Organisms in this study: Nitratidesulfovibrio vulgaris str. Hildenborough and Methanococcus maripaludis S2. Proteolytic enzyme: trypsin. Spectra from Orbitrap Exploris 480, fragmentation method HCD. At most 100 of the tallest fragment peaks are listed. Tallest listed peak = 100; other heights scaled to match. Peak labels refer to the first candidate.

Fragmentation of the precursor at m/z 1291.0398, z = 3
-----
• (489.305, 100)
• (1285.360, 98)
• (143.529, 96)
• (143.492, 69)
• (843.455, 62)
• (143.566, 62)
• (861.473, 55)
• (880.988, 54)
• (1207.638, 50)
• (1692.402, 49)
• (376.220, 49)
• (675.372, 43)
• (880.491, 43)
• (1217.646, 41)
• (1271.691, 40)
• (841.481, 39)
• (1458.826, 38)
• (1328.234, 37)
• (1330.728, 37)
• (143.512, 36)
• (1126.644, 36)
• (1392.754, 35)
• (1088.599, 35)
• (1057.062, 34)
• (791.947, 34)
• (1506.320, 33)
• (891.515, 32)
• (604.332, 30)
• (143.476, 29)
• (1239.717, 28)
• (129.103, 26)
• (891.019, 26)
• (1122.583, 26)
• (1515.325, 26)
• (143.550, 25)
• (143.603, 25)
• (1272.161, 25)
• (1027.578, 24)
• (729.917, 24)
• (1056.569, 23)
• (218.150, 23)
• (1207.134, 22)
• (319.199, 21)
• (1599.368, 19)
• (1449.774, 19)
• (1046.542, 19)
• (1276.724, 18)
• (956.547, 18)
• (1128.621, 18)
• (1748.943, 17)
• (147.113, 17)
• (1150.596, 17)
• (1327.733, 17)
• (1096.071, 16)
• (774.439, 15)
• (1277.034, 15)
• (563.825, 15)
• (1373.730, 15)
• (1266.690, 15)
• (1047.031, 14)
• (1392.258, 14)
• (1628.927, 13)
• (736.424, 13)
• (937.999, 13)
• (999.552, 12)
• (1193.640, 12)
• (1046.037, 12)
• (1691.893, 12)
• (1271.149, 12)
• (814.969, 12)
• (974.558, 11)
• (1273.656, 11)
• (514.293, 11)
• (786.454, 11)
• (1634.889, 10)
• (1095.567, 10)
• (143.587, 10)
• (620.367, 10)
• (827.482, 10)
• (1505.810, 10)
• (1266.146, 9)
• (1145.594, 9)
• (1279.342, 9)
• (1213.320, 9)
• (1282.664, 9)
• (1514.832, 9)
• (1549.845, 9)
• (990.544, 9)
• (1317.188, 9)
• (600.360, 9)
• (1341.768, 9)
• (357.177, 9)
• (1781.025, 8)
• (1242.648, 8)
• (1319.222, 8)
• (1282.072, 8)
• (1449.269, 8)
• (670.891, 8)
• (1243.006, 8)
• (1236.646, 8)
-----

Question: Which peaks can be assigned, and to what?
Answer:
129.103  y1-18
147.113  y1
218.150  y2
319.199  y3
357.177  int(LQD)
376.220  y4
489.305  y5
514.293  b9^2
563.825  b10^2
600.360  b5
604.332  y6
620.367  b11^2
670.891  b12^2
675.372  y7
729.917  y14^2
774.439  y8
786.454  y15^2
791.947  b15^2
814.969  y16^2
841.481  b16^2
843.455  b7
861.473  y9
880.491  y17^2
880.988  y17^2 iso1
891.019  b17^2
891.515  b17^2 iso1
937.999  y18^2
956.547  b8
974.558  y10
990.544  b19-17^2
1027.578  b9
1046.037  y20^2
1046.542  y20^2 iso1
1056.569  b20^2
1057.062  b20^2 iso1
1088.599  y11
1095.567  y21^2
1096.071  y21^2 iso1
1126.644  b10
1150.596  b22^2
1207.134  b23^2
1207.638  b23^2 iso1
1217.646  y12
1239.717  b11
1266.146  y25^2
1285.360  p-17^3
1319.222  b25-17^2
1327.733  b25^2
1328.234  b25^2 iso1
1330.728  y13
1392.258  b26^2
1392.754  b26^2 iso1
1449.269  b27^2
1449.774  y29-17^2
1458.826  y14
1505.810  b28^2
1506.320  y30-17^2
1514.832  y30^2
1515.325  y30^2 iso1
1628.927  y16
1691.893  b32^2
1781.025  b17

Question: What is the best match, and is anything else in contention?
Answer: {"RKAMLQDIAVLTGGQVVSEDMGIKLENISVADLGTAK": "95%"}

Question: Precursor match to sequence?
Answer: Computed m/z 1291.0271, giving +9.8 ppm error.